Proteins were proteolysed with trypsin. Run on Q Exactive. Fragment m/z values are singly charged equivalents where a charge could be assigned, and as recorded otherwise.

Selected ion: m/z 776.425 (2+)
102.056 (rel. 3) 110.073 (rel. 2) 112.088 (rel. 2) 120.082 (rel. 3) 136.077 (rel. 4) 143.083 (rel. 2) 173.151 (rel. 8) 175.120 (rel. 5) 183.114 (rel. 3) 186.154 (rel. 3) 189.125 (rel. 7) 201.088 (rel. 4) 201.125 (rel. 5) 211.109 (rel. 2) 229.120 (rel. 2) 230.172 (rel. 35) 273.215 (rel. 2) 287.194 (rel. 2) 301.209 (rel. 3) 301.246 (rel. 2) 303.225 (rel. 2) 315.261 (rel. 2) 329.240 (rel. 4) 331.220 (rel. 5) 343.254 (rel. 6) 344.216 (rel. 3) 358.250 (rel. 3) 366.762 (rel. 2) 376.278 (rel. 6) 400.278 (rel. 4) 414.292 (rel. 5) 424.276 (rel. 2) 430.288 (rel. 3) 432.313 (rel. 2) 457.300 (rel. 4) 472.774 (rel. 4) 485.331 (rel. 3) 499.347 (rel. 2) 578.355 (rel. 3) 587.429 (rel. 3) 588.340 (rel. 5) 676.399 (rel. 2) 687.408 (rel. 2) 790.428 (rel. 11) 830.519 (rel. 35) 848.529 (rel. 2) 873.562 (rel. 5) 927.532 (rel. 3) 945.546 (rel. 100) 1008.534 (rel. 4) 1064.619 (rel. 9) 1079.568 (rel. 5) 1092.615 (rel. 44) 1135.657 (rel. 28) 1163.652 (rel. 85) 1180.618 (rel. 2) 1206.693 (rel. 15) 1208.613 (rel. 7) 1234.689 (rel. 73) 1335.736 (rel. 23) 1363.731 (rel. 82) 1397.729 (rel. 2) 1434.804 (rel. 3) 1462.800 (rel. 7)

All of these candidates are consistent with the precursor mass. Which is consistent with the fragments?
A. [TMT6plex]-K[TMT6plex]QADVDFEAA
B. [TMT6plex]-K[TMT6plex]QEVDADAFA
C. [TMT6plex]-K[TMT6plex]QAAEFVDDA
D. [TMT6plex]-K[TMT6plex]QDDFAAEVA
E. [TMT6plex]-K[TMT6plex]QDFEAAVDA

[TMT6plex]-K[TMT6plex]QDDFAAEVA, candidate D. b and y ion matches: 2 for A, 2 for B, 2 for C, 9 for D and 3 for E.

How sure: confident
Interpreted peaks: b4 at 945.55, b6 at 1163.65, b8 at 1363.73, b7 at 1234.69, b5 at 1092.62, b3 at 830.52, cleaved tag at 230.17, a6 at 1135.66, a8 at 1335.74, a7 at 1206.69, a5 at 1064.62, y2 at 189.13, b9 at 1462.80, int(EV-CO) at 201.13, int(AE) at 201.09, immonium F at 120.08, immonium E at 102.06, b1 at 587.43, a9 at 1434.80, b4-H2O at 927.53, int(EV-H2O) at 211.11, int(AA) at 143.08, int(EV) at 229.12